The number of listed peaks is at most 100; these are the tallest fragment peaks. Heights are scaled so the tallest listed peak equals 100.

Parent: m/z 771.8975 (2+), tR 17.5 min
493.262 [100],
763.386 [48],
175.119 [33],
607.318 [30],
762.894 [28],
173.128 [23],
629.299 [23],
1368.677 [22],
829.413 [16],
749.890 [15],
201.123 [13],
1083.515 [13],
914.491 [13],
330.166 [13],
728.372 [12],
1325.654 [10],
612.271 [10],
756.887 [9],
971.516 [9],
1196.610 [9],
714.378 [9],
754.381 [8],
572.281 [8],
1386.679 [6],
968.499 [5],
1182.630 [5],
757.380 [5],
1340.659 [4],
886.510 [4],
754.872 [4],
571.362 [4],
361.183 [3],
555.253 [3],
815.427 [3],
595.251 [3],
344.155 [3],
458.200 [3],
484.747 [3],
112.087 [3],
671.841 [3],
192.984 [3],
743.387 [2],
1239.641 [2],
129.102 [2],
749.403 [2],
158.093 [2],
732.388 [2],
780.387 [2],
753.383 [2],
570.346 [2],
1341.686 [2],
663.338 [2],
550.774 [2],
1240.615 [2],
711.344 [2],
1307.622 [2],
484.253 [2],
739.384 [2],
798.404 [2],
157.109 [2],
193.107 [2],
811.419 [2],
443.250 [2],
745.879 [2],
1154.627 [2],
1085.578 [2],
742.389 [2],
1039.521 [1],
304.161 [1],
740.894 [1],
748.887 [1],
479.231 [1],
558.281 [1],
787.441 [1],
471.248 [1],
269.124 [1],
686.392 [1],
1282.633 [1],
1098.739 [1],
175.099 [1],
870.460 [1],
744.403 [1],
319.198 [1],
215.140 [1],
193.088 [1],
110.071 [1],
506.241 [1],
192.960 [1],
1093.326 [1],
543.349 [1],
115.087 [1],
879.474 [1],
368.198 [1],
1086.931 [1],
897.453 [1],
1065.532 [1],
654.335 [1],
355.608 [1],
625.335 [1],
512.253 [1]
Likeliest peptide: SIELDRTVGPNGER
Assignment confidence: 99%
Molecular formula: C63H107N21O24
Share of listed intensity explained: 78%
Bonds covered: 11 of 13
Species: Akkermansia muciniphila
Order taken from the database: S1-I2, P10-N11
Ions assigned: 493.262 -> y9++; 763.386 -> p-NH3++; 175.119 -> y1+; 607.318 -> y11++; 762.894 -> p-H2O++; 173.128 -> a2+; 629.299 -> y6+; 1368.677 -> b13+; 829.413 -> y8+; 201.123 -> b2+; 1083.515 -> y10-NH3+; 914.491 -> b8+; 330.166 -> b3+; 728.372 -> y7+; 1325.654 -> y12-NH3+; 612.271 -> y6-NH3+; 971.516 -> b9+; 1196.610 -> y11-NH3+; 714.378 -> b6+; 572.281 -> y5+; 968.499 -> y9-NH3+; 361.183 -> y3+; 555.253 -> y5-NH3+; 815.427 -> b7+; 344.155 -> y3-NH3+; 458.200 -> y4-NH3+; 484.747 -> y9-NH3++; 112.087 -> imm. R-NH3; 671.841 -> y12++; 1239.641 -> b12+; 158.093 -> y1-NH3+; 550.774 -> y10++; 711.344 -> y7-NH3+; 484.253 -> y9-H2O++; 798.404 -> b7-NH3+; 157.109 -> y1-H2O+; 443.250 -> b4+; 304.161 -> y2+; 558.281 -> b5+; 471.248 -> int. IELD; 269.124 -> int. GPN

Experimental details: Organism: Akkermansia muciniphila ATCC BAA-835. Recorded for this sample: strain: MucT (ATCC BAA-835); material: cells; medium: basal medium; treatment: vehicle control; time: 12 h. The digestion used trypsin. Instrument = Orbitrap Exploris 480; fragmentation = HCD.